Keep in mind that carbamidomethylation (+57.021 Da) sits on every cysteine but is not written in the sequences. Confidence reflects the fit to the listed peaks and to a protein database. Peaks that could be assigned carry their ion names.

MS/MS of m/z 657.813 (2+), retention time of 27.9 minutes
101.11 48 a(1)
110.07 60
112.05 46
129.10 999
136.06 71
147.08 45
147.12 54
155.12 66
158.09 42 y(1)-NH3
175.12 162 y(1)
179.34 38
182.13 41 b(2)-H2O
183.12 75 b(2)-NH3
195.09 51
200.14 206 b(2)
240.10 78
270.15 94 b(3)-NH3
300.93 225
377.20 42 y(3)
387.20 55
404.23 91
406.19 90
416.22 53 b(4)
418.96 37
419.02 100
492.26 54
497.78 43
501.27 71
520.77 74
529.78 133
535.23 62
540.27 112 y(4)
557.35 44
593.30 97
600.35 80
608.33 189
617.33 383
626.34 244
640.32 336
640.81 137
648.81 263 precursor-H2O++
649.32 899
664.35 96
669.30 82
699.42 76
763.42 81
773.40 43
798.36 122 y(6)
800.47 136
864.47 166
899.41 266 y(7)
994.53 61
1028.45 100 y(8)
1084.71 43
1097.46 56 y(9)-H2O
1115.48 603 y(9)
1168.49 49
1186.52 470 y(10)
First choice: KASETEEYAMR (prob. 0.99)
Mods: none
Intensity explained: 32%
Cleavages seen: 8 of 10
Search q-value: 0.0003
From protein: Glycerol kinase (glpK, A0A1D2L4W1)
Residues: 325-335

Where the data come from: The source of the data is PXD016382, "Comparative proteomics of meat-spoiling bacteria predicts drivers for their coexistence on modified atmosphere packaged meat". Experimental condition: material: bacterial cells; medium: meat simulation medium; time: exponential growth phase. Proteins were proteolysed with trypsin. Mass spectrometer Q Exactive HF-X, fragmentation HCD.